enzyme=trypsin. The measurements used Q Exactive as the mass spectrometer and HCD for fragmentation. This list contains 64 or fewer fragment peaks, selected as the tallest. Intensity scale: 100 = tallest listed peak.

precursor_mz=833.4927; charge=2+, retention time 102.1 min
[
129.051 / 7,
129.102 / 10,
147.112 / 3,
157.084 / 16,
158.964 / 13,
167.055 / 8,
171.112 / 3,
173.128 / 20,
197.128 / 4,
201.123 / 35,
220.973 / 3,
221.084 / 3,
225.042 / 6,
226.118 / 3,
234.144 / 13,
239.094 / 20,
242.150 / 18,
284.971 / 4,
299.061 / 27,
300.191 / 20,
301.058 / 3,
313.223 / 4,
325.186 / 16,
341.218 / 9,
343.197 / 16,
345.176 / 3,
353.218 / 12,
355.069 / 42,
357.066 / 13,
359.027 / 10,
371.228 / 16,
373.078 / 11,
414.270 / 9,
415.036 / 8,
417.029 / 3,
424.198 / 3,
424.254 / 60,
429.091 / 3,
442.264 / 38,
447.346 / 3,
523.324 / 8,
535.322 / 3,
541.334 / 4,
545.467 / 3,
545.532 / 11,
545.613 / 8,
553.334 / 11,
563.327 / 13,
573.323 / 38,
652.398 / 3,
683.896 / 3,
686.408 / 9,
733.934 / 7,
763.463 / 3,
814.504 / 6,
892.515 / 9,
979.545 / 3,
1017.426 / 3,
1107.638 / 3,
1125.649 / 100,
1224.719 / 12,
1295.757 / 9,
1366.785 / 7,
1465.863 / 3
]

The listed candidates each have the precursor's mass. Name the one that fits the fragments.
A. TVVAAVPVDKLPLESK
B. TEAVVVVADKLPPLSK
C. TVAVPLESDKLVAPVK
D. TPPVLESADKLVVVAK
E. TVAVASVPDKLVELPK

Select A (TVVAAVPVDKLPLESK). Ion types: b and y; matched: 18 for A, 5 for B, 6 for C, 1 for D and 7 for E.

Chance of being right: 99%
Fragment matches: y1 +K = 147.112, y2 +S = 234.144, y5 +PLE = 573.323, y6 +L = 686.408, y7 +K = 814.504, y10 +PVD = 1125.649, y10^2 = 563.327, y11 +V = 1224.719, y12 +A = 1295.757, y13 +A = 1366.785, y13^2 = 683.896, y14 +V = 1465.863, b2 +TV = 201.123, b3 +V = 300.191, b4 +A = 371.228, b5 +A = 442.264, b6 +V = 541.334, b13^2 = 652.398, y1-H2O = 129.102, y3-H2O = 345.176, y10-H2O = 1107.638, b4-H2O = 353.218, b5-H2O = 424.254, b6-H2O = 523.324, a2 = 173.128, a5 = 414.270, int VA = 171.112, int VP = 197.128, int VAA = 242.150, int VVAA = 341.218, int VDK = 343.197, int PVDKL = 553.334